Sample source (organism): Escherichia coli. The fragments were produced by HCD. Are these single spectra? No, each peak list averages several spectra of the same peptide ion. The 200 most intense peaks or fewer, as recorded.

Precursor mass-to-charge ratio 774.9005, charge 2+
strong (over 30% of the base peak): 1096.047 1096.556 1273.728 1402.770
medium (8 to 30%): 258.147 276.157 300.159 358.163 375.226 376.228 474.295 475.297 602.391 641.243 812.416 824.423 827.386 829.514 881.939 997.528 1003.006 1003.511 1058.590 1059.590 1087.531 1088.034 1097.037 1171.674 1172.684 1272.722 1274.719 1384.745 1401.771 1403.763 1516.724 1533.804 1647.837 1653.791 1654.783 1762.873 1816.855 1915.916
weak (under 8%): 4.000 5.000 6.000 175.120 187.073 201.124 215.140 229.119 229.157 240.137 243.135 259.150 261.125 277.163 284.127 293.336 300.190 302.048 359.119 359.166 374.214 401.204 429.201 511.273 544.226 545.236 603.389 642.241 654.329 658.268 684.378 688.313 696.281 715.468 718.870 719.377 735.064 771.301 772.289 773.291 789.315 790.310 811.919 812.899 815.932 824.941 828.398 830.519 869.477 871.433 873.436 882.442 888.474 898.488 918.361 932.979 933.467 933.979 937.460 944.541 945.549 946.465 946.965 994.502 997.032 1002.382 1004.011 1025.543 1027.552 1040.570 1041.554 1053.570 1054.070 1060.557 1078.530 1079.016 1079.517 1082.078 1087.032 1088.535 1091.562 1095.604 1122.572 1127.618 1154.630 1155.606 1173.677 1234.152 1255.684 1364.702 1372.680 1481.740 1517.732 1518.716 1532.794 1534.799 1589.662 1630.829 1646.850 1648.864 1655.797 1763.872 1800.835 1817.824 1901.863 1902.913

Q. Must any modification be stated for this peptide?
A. Yes. Modification(s): oxidation on M1.

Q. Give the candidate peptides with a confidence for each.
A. M(+15.99)ETLNDNLKVVEK [confident, 99%]

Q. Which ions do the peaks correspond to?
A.
* 258.147 = y2-H2O
* 259.150 = y2-H2O 13C
* 276.157 = y2
* 277.163 = y2 13C
* 375.226 = y3
* 376.228 = y3 13C
* 474.295 = y4
* 475.297 = y4 13C
* 602.391 = y5
* 603.389 = y5 13C
* 715.468 = y6
* 829.514 = y7
* 830.519 = y7 13C
* 944.541 = y8
* 945.549 = y8 13C
* 1040.570 = y9-H2O
* 1041.554 = y9-NH3
* 1058.590 = y9
* 1059.590 = y9 13C
* 1171.674 = y10
* 1272.722 = y11
* 1384.745 = y12-NH3
* 1401.771 = y12

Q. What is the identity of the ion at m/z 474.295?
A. The identity of the m/z 474.295 peak is y4: the last 4 residues (VVEK), charge 1+.

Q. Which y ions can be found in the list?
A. y2, y3, y4, y5, y6, y7, y8, y9, y10, y11 and y12.